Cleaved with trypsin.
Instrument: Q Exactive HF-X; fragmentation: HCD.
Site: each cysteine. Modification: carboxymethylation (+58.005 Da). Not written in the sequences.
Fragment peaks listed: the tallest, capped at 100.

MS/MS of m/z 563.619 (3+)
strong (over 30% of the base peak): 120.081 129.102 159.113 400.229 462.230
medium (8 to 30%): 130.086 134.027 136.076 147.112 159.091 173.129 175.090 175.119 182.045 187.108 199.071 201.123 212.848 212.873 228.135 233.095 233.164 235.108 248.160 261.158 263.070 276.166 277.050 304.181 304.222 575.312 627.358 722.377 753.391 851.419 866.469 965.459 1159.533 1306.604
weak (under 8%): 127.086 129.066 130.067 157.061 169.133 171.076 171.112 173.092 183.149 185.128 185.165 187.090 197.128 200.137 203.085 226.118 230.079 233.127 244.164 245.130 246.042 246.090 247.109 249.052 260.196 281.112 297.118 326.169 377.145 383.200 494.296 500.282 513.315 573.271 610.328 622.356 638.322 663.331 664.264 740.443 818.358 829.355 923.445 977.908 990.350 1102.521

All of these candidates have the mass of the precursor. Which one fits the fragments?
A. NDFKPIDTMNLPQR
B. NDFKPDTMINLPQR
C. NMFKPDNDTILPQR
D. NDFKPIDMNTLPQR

B, namely NDFKPDTMINLPQR. Matched ions (b and y): 6 for A, 8 for B, 5 for C and 5 for D.

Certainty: 99%
Explained peaks:
120.081 immonium F
400.229 y3
627.358 y5
175.119 y1
740.443 y6
818.358 b7
230.079 b2
377.145 b3
383.200 y3-NH3
610.328 y5-NH3
513.315 y4